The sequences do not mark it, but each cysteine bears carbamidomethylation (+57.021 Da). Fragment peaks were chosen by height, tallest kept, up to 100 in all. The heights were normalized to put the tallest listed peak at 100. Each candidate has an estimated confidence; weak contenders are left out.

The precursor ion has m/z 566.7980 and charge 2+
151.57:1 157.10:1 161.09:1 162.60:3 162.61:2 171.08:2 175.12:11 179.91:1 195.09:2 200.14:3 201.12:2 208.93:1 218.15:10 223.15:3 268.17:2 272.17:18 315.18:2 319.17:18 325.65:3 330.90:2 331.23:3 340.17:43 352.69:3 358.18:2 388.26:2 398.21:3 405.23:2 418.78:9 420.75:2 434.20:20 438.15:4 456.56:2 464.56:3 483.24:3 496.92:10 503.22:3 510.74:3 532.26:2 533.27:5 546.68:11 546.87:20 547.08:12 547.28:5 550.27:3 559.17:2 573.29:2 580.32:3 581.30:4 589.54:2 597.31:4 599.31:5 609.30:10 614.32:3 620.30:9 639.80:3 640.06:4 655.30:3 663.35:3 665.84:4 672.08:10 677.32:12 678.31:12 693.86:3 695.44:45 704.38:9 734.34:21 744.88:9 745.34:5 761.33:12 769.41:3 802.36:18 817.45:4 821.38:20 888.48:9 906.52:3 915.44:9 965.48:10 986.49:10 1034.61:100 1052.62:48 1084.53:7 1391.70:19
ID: RGGS[Phospho]PPLGLAK (prob. 0.99)
Elemental formula: C46H82N15O16P; Calculated monoisotopic mass: 1131.5802 Da; Mass error: +1.1 ppm; Bonds covered: 5 of 10
Fragment annotation: 200.14 y2-H2O; 201.12 y2-NH3; 218.15 y2; 268.17 internal PLG; 331.23 y3; 340.17 b4-H3PO4; 352.69 b8-H3PO4++; 388.26 y4; 438.15 b4; 695.44 y7; 704.38 b8-H3PO4; 745.34 b7; 802.36 b8; 915.44 b9; 986.49 b10

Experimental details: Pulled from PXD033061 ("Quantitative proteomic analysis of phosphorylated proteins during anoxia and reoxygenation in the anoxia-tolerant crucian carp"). The sample was prepared from Carassius carassius. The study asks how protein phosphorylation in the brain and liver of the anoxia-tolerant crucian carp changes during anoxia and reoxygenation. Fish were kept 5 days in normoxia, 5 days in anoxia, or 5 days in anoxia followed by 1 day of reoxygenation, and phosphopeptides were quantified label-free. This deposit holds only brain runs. Protease: trypsin. The peptides were measured on Q Exactive.